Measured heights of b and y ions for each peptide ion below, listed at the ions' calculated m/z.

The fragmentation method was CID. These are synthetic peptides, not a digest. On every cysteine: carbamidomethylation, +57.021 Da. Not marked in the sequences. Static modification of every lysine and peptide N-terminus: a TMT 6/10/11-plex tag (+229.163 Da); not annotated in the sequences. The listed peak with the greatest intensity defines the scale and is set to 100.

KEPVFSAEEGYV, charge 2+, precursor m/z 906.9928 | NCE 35
573.850;11% <b6^2>
587.428;7% <b1>
609.368;14% <b7^2>
673.890;42% <b8^2>
716.471;14% <b2>
738.411;35% <b9^2>
766.922;100% <b10^2>
813.523;1% <b3>
848.453;57% <b11^2>
912.592;7% <b4>
1059.660;7% <b5>
1097.515;2% <y10>
1146.692;3% <b6>
1217.729;4% <b7>
1346.772;4% <b8>
1475.815;1% <b9>
1532.836;2% <b10>

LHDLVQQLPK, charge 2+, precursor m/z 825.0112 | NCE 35
343.254;10% <b1>
376.276;11% <y1>
468.279;2% <b6^2>
473.328;100% <y2>
480.313;11% <b2>
532.309;3% <b7^2>
586.413;15% <y3>
595.340;60% <b3>
653.888;11% <y9^2>
708.424;24% <b4>
714.471;10% <y4>
807.493;31% <b5>
842.530;18% <y5>
935.551;20% <b6>
941.598;16% <y6>
1054.682;42% <y7>
1063.610;33% <b7>
1169.709;14% <y8>
1176.694;51% <b8>
1273.747;1% <b9>
1306.768;13% <y9>

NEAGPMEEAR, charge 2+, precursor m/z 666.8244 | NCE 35
246.156;4% <y2>
344.213;2% <b1>
375.199;2% <y3>
473.256;5% <b2>
504.241;2% <y4>
544.293;4% <b3>
601.314;5% <b4>
635.282;100% <y5>
732.334;2% <y6>
789.356;3% <y7>
829.408;4% <b6>
860.393;6% <y8>
958.450;5% <b7>
989.436;2% <y9>
1087.493;8% <b8>
1158.530;3% <b9>

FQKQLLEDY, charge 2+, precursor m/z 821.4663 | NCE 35
377.239;2% <b1>
495.810;11% <b4^2>
505.297;2% <b2>
539.235;3% <y4>
552.352;12% <b5^2>
608.895;13% <b6^2>
673.416;18% <b7^2>
730.929;100% <b8^2>
862.555;2% <b3>
990.614;2% <b4>
1103.698;1% <b5>
1137.635;2% <y7>
1265.694;1% <y8>

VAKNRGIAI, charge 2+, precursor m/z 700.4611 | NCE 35
329.239;8% <b1>
400.276;3% <b2>
436.292;3% <b4^2>
500.827;3% <y7^2>
514.342;20% <b5^2>
529.346;6% <y5>
536.345;4% <y8^2>
542.853;5% <b6^2>
599.395;23% <b7^2>
634.914;66% <b8^2>
643.389;100% <y6>
757.534;4% <b3>
871.577;3% <b4>
1000.646;4% <y7>
1071.684;17% <y8>

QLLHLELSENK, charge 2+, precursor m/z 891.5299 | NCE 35
358.229;46% <b1>
376.276;14% <y1>
471.313;59% <b2>
482.295;1% <b6^2>
490.319;27% <y2>
538.837;1% <b7^2>
584.397;79% <b3>
599.835;5% <y8^2>
619.361;15% <y3>
703.896;4% <b10^2>
706.393;51% <y4>
712.919;4% <y10^2>
721.456;63% <b4>
819.477;54% <y5>
834.540;38% <b5>
948.520;68% <y6>
963.582;51% <b6>
1061.604;70% <y7>
1076.667;28% <b7>
1163.699;8% <b8>
1198.663;100% <y8>
1292.741;15% <b9>
1311.747;34% <y9>
1406.784;12% <b10>
1424.831;27% <y10>

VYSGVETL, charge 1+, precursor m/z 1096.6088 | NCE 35
329.239;8% <b1>
492.302;23% <b2>
579.334;20% <b3>
636.355;39% <b4>
735.424;60% <b5>
768.377;4% <y7>
864.466;100% <b6>
965.514;58% <b7>

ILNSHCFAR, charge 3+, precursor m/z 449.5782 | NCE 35
175.119;16% <y1>
197.116;2% <y3^2>
246.156;6% <y2>
277.131;2% <y4^2>
343.254;11% <b1>
345.661;31% <y5^2>
389.177;20% <y6^2>
393.224;32% <y3>
397.740;21% <b5^2>
456.338;8% <b2>
477.755;18% <b6^2>
502.740;9% <y8^2>
551.289;10% <b7^2>
553.255;100% <y4>
570.381;28% <b3>
586.808;32% <b8^2>
657.413;39% <b4>
690.314;9% <y5>
777.346;3% <y6>
794.472;3% <b5>

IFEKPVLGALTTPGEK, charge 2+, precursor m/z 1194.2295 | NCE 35
343.254;1% <b1>
376.276;11% <y1>
490.323;5% <b2>
505.318;4% <y2>
562.340;4% <y3>
619.365;13% <b3>
659.393;100% <y4>
671.929;3% <b8^2>
707.447;6% <b9^2>
760.440;19% <y5>
763.989;5% <b10^2>
814.513;3% <b11^2>
861.488;19% <y6>
865.037;2% <b12^2>
885.050;21% <y13^2>
949.572;10% <y14^2>
974.572;14% <y7>
976.623;64% <b4>
1006.595;2% <b15^2>
1023.106;30% <y15^2>
1045.609;8% <y8>
1073.676;4% <b5>
1102.631;33% <y9>
1172.744;34% <b6>
1215.715;11% <y10>
1285.828;27% <b7>
1314.783;3% <y11>
1342.850;11% <b8>
1411.836;54% <y12>
1413.887;21% <b9>
1526.971;17% <b10>
1628.019;12% <b11>
1729.066;17% <b12>
1769.094;7% <y13>
1883.141;1% <b14>
1898.136;2% <y14>

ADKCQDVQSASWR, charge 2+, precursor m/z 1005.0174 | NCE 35
361.198;1% <y2>
416.234;15% <b2>
417.217;2% <y7^2>
448.230;2% <y3>
519.267;3% <y4>
588.808;7% <b6^2>
606.299;6% <y5>
638.342;4% <b7^2>
702.371;6% <b8^2>
734.358;6% <y6>
745.887;4% <b9^2>
773.492;9% <b3>
781.406;7% <b10^2>
797.404;100% <y11^2>
824.922;3% <b11^2>
833.426;97% <y7>
854.917;10% <y12^2>
917.962;9% <b12^2>
933.523;2% <b4>
948.453;6% <y8>
1061.581;5% <b5>
1076.512;3% <y9>
1176.608;83% <b6>
1236.543;6% <y10>
1275.677;7% <b7>
1403.735;6% <b8>
1490.767;2% <b9>
1561.804;2% <b10>
1593.801;12% <y11>
1648.837;2% <b11>
1708.827;2% <y12>
1834.916;4% <b12>

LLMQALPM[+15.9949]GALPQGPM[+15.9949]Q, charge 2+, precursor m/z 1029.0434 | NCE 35
391.165;3% <y3>
448.186;7% <y4>
587.379;1% <b3>
673.297;92% <y6>
715.437;2% <b4>
786.381;21% <y7>
899.559;52% <b6>
914.440;3% <y9>
996.611;3% <b7>
1143.647;3% <b8>
1158.528;43% <y11>
1271.612;19% <y12>
1342.649;1% <y13>
1384.789;100% <b11>
1609.901;8% <b13>
1666.922;3% <b14>